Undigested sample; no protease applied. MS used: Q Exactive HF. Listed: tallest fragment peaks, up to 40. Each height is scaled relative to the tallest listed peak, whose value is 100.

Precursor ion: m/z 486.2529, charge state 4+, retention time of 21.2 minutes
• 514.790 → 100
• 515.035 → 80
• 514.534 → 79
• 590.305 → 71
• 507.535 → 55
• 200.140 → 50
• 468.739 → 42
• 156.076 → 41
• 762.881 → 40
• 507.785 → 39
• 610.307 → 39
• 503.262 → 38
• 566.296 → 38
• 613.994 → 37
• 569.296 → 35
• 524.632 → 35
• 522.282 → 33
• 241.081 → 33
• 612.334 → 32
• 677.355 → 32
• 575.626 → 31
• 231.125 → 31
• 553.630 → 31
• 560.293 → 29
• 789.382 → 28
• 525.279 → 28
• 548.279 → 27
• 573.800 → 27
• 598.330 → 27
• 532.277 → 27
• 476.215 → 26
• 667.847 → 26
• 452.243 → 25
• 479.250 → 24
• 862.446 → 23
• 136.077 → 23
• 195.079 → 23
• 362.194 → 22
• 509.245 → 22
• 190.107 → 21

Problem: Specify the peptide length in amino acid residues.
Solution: The peptide is 17 residues long.

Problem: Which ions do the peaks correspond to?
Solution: 590.305 [y5], 200.140 [b2], 610.307 [b6], 362.194 [b7++], 548.279 [b10++], 612.334 [b11++], 532.277 [b14+++], 862.446 [b15++], 667.847 [b12-H2O++], 789.382 [b14-NH3++]

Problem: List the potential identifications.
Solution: {"AKHSGEISERKEIEELS": "secure"}

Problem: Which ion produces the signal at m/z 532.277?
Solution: The ion b14+++ gives the peak at m/z 532.277; it corresponds to the first 14 residues (AKHSGEISERKEIE), charge 3+.